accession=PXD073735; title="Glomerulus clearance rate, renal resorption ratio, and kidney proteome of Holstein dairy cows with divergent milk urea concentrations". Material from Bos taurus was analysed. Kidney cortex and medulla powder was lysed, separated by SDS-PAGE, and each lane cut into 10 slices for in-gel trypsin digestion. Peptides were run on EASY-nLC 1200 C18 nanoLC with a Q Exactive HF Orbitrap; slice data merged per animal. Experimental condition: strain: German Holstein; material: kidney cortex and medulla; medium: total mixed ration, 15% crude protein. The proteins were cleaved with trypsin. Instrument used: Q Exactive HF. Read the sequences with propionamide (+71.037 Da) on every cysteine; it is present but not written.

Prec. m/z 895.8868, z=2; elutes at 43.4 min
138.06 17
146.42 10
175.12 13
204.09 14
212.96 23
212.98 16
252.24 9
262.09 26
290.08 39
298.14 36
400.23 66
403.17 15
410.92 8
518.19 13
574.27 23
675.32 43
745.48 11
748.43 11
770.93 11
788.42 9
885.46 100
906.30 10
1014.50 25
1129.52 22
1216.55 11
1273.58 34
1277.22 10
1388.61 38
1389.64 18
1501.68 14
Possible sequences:
* DCLDGSDEPITCPQR (secure, 99%)
Mods: only the fixed ones
Formula: C71H115N21O29S2
Calculated mass: 1789.7611 Da
Matched intensity: 72%
Cleavages seen: 12 of 14
Source protein: Low-density lipoprotein receptor-related protein 2 (LRP2, F1N6H1)
Position in protein: 3534-3548
Organism: Bos taurus
Neutral mass: 1789.759 Da
Order taken from the database: D1-C2, P13-Q14
Labelled peaks:
175.12 y1 +R
400.23 y3 +PQ
574.27 y4 +C
675.32 y5 +T
788.42 y6 +I
885.46 y7 +P
1014.50 y8 +E
1129.52 y9 +D
1216.55 y10 +S
1273.58 y11 +G
1388.61 y12 +D
1501.68 y13 +L
290.08 b2 +DC
403.17 b3 +L
518.19 b4 +D
906.30 b8
262.09 a2